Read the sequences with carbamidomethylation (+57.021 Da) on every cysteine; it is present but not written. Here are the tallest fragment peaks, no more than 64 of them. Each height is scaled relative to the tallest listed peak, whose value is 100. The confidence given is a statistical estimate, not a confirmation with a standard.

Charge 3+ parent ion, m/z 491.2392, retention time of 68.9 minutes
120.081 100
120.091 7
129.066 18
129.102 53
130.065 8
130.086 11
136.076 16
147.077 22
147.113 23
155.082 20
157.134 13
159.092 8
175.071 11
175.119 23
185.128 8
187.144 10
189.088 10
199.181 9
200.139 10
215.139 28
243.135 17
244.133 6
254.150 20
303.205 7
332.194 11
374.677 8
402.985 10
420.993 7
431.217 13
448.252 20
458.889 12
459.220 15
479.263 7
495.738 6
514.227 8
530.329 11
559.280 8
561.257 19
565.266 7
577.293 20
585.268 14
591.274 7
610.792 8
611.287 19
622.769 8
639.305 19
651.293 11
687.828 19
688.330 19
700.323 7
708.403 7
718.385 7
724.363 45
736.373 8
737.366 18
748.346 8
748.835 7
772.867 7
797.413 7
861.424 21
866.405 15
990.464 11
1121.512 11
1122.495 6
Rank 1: PPGVMEHFETATR [firm]
PTMs: none
Elemental formula: C64H98N18O20S
Bond coverage: 10 of 12
Termini: one end was not made by the enzyme
Fragment matches: 120.08 [imm. F], 724.36 [y6], 175.12 [y1], 861.42 [y7], 577.29 [y5], 254.15 [PGV internal], 448.25 [y4], 561.26 [y9²⁺], 639.31 [y11²⁺], 688.33 [y12²⁺+i], 611.29 [b6], 687.83 [y12²⁺], 459.22 [y12³⁺+i], 431.22 [y7²⁺], 458.89 [y12³⁺], 1121.51 [y9], 651.29 [PGVMEH internal], 990.46 [y8], 374.68 [b7²⁺], 610.79 [y10²⁺], 559.28 [y5-H2O], 748.35 [b7], 495.74 [y8²⁺]

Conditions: Enzyme used for proteolysis: trypsin. For these measurements the instrument was Q Exactive HF.